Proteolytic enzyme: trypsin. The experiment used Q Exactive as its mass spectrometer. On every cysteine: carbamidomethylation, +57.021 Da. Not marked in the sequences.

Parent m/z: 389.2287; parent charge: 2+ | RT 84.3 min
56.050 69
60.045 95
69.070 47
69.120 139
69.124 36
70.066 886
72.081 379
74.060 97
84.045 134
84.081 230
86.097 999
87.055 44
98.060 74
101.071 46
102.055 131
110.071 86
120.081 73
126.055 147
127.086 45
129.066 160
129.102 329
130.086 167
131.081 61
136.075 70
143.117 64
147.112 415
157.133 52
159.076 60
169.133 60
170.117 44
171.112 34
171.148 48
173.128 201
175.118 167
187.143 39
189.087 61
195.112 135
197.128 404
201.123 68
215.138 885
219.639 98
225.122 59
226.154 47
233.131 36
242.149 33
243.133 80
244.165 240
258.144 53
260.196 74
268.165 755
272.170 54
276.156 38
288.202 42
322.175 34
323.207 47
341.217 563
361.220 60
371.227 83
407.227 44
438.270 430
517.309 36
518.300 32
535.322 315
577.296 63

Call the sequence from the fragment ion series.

Given a precursor m/z of 389.2287 and a charge of 2+, the neutral mass equals 776.443 Da.

y ladder, read from the C-terminal end, beginning with water plus a proton (19.018):
y1 147.112: +128.094 = K
y2 244.165: +97.053 = P
y3 341.217: +97.052 = P
y4 438.270: +97.053 = P
y5 535.322: +97.052 = P
Last y -> MH+ (whole peptide): 242.13 = a gap consistent with E + L/I, or K + N

These steps get as far as [242.13]PPPPK, leaving the gaps open.

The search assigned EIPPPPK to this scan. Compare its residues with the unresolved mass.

- EI: calculated 242.127, observed 242.13
The peptide's calculated mass is 776.443 Da.

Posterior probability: 98%
Matched peaks: 70.066 is imm. P; 84.045 is imm. E-H2O; 84.081 is imm. K-NH3; 86.097 is imm. L/I; 102.055 is a1; 129.102 is y1-H2O; 130.086 is y1-NH3; 147.112 is y1; 195.112 is int. PP; 215.138 is a2; 219.639 is y4++; 225.122 is b2-H2O; 226.154 is y2-H2O; 243.133 is b2; 244.165 is y2; 268.165 is y5++; 322.175 is b3-H2O; 323.207 is y3-H2O; 341.217 is y3; 438.270 is y4; 518.300 is y5-NH3; 535.322 is y5